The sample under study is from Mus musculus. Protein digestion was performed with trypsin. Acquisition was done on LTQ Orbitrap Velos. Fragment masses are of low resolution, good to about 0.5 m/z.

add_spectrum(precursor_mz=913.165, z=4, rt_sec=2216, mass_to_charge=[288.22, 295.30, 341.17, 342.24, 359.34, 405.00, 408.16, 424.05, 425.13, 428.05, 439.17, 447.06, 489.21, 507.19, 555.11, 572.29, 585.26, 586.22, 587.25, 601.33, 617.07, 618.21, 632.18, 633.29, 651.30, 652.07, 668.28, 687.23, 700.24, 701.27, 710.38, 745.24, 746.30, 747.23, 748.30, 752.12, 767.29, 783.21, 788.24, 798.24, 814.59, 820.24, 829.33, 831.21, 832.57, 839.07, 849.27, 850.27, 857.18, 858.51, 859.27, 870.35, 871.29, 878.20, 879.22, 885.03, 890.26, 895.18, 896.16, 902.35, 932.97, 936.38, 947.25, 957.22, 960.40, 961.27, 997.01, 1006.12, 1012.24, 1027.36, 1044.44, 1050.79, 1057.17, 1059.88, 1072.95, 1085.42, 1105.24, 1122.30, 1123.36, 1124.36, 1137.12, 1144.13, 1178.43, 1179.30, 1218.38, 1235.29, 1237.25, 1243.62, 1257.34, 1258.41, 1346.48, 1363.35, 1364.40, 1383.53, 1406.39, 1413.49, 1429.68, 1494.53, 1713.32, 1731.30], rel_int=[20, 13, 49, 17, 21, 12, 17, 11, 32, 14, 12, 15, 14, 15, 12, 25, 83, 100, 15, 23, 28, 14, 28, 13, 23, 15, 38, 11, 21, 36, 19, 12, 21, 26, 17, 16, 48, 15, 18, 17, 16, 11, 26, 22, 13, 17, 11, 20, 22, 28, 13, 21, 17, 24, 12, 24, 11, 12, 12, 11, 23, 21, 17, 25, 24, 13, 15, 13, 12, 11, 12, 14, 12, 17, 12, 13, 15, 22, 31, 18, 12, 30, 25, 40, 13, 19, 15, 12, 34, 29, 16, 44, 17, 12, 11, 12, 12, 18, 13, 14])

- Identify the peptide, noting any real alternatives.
  IQVFEKGDFNGQMYETTEDC(+57.02)PSIMEQFHLR, firm

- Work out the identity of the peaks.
  b3 341.17, y12 2+ 767.29, b12 1363.35, y10 1257.34, y3 425.13, y18 2+ 1144.13, y10 isotope 1258.41, b5 617.07, y6 829.33, b10 1178.43, y4 572.29, y7 960.40, y5 700.24, y2 288.22, b11 1235.29, b13 1494.53, b12 isotope 1364.40, y3-NH3 408.16, b12-NH3 1346.48, y16 2+ 997.01, b5 isotope 618.21, y7 isotope 961.27, b11-NH3 1218.38, b6 745.24

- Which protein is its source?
  Gamma-crystallin S (Crygs, O35486), residues 96 to 125.

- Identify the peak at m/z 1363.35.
  It is b12 at m/z 1363.35: the first 12 residues (IQVFEKGDFNGQ), charge 1+.

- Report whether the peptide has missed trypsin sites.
  Number missed: 1, directly after K6.

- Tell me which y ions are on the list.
  y2, y3, y4, y5, y6, y7, y10, y12, y16 and y18.